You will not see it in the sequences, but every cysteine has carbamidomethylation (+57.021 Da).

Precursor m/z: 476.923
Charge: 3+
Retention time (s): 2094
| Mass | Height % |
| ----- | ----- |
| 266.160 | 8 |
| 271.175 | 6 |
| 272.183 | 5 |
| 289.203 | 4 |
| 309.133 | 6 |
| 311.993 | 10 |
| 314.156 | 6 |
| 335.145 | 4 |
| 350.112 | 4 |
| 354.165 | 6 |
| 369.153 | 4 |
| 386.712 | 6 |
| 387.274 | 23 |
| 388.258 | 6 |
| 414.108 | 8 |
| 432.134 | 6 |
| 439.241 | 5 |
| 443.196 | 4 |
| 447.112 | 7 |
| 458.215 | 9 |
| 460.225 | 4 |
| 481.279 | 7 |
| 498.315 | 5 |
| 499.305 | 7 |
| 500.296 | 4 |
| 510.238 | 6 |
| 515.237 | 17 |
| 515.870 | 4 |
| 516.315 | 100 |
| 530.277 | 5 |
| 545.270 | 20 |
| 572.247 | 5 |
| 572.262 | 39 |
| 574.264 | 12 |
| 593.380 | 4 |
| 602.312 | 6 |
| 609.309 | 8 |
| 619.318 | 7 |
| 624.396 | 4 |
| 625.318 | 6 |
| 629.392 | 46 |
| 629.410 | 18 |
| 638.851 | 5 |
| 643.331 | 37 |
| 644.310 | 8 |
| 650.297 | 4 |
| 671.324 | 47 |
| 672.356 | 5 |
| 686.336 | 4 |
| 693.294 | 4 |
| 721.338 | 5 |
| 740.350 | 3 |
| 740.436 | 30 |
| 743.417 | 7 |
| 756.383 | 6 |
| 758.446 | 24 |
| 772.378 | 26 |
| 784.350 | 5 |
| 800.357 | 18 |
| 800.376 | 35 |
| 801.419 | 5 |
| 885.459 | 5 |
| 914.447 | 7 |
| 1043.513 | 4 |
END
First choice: WRGDGVELEVIR
Posterior probability: 0.99
Modified residues: none
Source protein: Endoglucanase H (CCNA_02137, A0A0H3C9N9)
Species: Caulobacter vibrioides
Observed mass: 1427.747 Da
Residues the ladder does not order: W1-D4, V10-R12
What each peak is: 271.175 y2-NH3+, 387.274 y3+, 515.237 b4+, 516.315 y4+, 572.262 b5+, 619.318 b11-NH3++, 629.392 y5+, 643.331 a6+, 671.324 b6+, 740.436 y6-H2O+, 758.446 y6+, 772.378 a7+, 800.376 b7+

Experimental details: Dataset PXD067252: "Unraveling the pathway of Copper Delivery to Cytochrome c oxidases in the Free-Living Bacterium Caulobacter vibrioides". The sample originates from Caulobacter vibrioides NA1000. Sample details: strain: NA1000; material: whole cells. Digestion was done with trypsin. The instrument in this experiment was timsTOF Pro.